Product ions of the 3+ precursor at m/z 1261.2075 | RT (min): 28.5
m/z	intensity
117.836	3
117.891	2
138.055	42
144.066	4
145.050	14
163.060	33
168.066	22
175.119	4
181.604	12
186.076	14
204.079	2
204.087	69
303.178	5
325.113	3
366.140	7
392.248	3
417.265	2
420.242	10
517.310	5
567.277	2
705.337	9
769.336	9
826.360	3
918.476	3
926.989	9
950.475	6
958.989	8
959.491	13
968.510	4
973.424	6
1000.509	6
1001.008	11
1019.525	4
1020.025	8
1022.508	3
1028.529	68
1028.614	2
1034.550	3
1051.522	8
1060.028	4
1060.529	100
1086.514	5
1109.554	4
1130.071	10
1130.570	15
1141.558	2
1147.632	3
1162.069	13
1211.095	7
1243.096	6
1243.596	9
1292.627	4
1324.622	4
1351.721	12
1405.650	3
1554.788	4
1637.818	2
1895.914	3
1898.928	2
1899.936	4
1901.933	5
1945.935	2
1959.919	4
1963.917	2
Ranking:
* [+304.2071]-DM[+15.9949]SDGFISN[+1864.6342]LTIQR - good
PTMs: a TMTpro tag on the N-terminus, oxidation on M2 and an N-glycan of composition HexNAc2Hex9 on N9
Molecular formula: C145[13C]7H250N22[15N]2O83S
Precursor mass error: +0.8 ppm
Intensity explained: 55%
Backbone bonds with an ion: 9 of 13
Protein match: Prolyl 4-hydroxylase subunit alpha-1 (P4ha1, Q60715)
Residues: 105-118
Taxon: Mus musculus
Precursor neutral mass: 3780.601 Da
What each peak is: 175.119 -> y(1) | 303.178 -> y(2) | 517.310 -> y(4) | 420.242 -> b(1) | 567.277 -> b(2) | 769.336 -> b(4) | 826.360 -> b(5) | 973.424 -> b(6) | 1086.514 -> b(7) | 705.337 -> b(4)-CH4SO | 1022.508 -> b(7)-CH4SO | 392.248 -> a(1) | 138.055 -> HexNAc fragment oxonium | 144.066 -> HexNAc fragment oxonium | 168.066 -> HexNAc-2H2O oxonium | 186.076 -> HexNAc-H2O oxonium | 204.087 -> HexNAc oxonium | 366.140 -> HexHexNAc oxonium | 958.989 -> Y0 2+ | 1060.529 -> Y1 2+ | 1162.069 -> Y2 2+ | 1243.096 -> Y3 2+ | 959.491 -> Y0 2+ isotope | 1243.596 -> Y3 2+ isotope

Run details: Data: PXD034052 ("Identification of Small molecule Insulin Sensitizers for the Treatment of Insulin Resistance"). The sample material stems from Mus musculus. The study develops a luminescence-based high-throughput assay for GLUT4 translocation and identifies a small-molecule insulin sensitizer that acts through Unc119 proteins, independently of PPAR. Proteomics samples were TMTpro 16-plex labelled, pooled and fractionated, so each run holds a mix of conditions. Reduction, alkylation, SP3 cleanup, trypsin/Lys-C digestion, TMTpro-16plex labelling, pooling, basic pH reverse-phase fractionation (24 fractions, 12 analysed), stage-tip desalting, LC-MS/MS on Orbitrap Eclipse. Experimental condition: multiplex: pooled TMTpro-16plex channels of mixed experimental conditions. Enzyme used for proteolysis: trypsin. Note that the data were acquired on Orbitrap Eclipse with HCD fragmentation.